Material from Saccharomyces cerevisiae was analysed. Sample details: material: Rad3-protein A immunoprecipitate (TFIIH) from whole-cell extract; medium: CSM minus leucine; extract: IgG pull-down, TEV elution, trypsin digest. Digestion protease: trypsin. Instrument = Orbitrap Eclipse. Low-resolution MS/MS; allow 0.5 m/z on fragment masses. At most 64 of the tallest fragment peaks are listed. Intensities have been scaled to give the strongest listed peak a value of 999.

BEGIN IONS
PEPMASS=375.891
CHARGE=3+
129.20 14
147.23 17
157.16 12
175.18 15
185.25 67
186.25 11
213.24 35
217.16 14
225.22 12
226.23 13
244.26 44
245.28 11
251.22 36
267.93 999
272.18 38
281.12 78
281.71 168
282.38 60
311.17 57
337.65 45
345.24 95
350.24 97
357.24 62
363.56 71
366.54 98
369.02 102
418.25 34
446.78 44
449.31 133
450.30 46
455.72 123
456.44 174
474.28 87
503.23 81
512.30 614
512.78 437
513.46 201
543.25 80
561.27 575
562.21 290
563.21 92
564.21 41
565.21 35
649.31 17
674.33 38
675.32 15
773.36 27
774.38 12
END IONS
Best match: VLHVISETPK as its M+3 isotope
Conf.: near certain
PTMs: none | Chemical formula: C51H87N13O15 | Monoisotopic mass: 1121.6445 Da | Backbone bonds with an ion: 8 of 9 | Protein match: General transcription and DNA repair factor IIH helicase subunit XPD/RAD3 (RAD3, P06839) | Residues: 348-357 | Neutral mass: 1124.651 Da (M+3 peak) | Order not fixed by the main ion series: P9-K10
Peaks accounted for: [(185.25, "a2"), (213.24, "b2"), (244.26, "y2"), (272.18, "y5-H2O^2+"), (281.12, "y5^2+"), (337.65, "y6^2+"), (345.24, "y3"), (350.24, "b3"), (369.02, "precursor-H2O^3+"), (446.78, "y8-H2O^2+"), (449.31, "b4"), (450.30, "b4 isotope"), (455.72, "y8^2+"), (474.28, "y4"), (503.23, "y9-H2O^2+"), (512.30, "y9^2+"), (543.25, "y5-H2O"), (561.27, "y5"), (674.33, "y6"), (675.32, "y6 isotope"), (773.36, "y7"), (774.38, "y7 isotope")]